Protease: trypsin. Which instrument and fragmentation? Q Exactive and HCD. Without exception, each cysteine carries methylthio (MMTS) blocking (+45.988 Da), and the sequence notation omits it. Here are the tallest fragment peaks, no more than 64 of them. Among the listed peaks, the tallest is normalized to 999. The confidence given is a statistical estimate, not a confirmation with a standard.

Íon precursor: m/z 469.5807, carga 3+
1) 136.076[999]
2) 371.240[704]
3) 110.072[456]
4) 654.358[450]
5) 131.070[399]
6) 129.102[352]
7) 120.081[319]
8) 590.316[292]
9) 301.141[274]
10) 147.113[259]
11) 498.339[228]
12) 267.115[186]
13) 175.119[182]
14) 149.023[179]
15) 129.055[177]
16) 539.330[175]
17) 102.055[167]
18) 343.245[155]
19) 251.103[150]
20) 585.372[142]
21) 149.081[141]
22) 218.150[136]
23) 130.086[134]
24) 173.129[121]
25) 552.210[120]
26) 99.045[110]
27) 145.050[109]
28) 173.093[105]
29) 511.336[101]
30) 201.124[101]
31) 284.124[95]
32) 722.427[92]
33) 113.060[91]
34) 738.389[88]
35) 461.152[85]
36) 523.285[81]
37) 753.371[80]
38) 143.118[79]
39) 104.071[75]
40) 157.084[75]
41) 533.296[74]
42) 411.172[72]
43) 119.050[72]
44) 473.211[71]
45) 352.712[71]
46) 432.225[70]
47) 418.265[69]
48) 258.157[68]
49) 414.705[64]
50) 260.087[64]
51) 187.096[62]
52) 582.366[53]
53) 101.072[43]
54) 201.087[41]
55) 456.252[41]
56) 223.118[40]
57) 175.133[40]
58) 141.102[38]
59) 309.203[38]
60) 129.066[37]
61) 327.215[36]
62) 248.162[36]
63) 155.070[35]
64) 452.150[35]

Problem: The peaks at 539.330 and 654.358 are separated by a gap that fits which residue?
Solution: Subtraction gives 115.028, which matches the residue mass of aspartate (D) (115.027).

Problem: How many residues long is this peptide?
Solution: The peptide is 13 residues long.

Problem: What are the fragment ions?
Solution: y1-H2O 129.102, y1-NH3 130.086, imm. Y 136.076, y1 147.113, y2-NH3 201.124, y2 218.150, b2 258.157, GDS internal 260.087, PAD internal 284.124, a3 343.245, b3 371.240, y4 418.265, a5 511.336, y5 533.296, b5 539.330, y6 590.316, b6 654.358, y7 753.371

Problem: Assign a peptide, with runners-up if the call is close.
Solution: RTLPADYGDSLAK (prob. 99%)

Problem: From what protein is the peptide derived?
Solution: Upstream-binding protein 1 (UBP1, Q9NZI7), residues 294 to 306.

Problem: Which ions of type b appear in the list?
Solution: b2, b3, b5 and b6.

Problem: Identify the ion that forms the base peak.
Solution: The annotation at m/z 136.076 is imm. Y, which stands for the immonium ion of tyrosine.

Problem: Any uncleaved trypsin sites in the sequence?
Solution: The missed-cleavage count is 1, with no cut after R1.